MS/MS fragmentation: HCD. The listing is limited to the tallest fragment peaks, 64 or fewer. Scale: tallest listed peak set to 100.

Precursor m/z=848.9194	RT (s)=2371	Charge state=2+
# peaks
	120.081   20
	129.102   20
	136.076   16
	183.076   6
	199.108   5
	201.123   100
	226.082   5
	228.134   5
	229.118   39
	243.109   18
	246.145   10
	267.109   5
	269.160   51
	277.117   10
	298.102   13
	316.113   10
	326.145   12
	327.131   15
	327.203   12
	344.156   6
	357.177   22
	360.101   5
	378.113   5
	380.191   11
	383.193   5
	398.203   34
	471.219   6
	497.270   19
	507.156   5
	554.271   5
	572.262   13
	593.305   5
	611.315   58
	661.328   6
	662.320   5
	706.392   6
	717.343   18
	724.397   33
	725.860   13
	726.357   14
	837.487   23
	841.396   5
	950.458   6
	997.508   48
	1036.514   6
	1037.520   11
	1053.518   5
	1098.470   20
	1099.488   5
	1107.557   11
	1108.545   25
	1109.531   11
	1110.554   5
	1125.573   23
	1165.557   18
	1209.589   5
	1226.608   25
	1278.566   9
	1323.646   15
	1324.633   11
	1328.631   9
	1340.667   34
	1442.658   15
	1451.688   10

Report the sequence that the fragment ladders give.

The precursor m/z of 848.9194 at charge 2+ translates to a neutral mass of 1695.824 Da.

y ladder (C-terminus first), start = water + proton (19.018):
y2 269.160: +250.142 = a gap consistent with H + L/I
y3 398.203: +129.043 = E
y4 497.270: +99.067 = V
y5 611.315: +114.045 = N
y6 724.397: +113.082 = L/I
y7 837.487: +113.090 = L/I
y8 997.508: +160.021 = C(+57.02)
y9 1125.573: +128.065 = Q
y10 1226.608: +101.035 = T
y11 1340.667: +114.059 = N
MH+ exceeds the last y ion by 356.16, corresponding to a gap that this step does not resolve

b ladder, read from the N-terminal end, beginning with a proton (1.007):
b2 229.118: +228.111 = a gap consistent with D + L/I, or E + V, or M + P
b3 357.177: +128.059 = Q
b4 471.219: +114.042 = N
b5 572.262: +101.043 = T

So far the sequence reads [gap 228.111]QNTQC[+57.0215]LLNVE[gap 250.142], with masses in place of the unread parts. L stands for leucine or isoleucine, which have the same mass.

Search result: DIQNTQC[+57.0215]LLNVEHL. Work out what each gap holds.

DI accounts for the 228.111 gap (calc. 228.111).
HL accounts for the 250.142 gap (calc. 250.143).
Its calculated mass is 1695.825 Da, and the precursor gives 1695.824.

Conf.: 0.99
Interpreted peaks: y2 269.160, y3 398.203, y4 497.270, y5 611.315, y6 724.397, y7 837.487, y8 997.508, y9 1125.573, y10 1226.608, y11 1340.667, b2 229.118, b3 357.177, b4 471.219, b5 572.262, y3-18 380.191, y5-18 593.305, y6-18 706.392, y9-18 1107.557, y9-17 1108.545, y10-17 1209.589, y11-17 1323.646, y11-17(2+) 662.320, y12-17 1451.688, y12-18(2+) 725.860, y12-17(2+) 726.357, a2 201.123, internal LN 228.134, internal QN 243.109, internal EH 267.109, internal QNT-18 326.145, internal LNV 327.203, internal QNT 344.156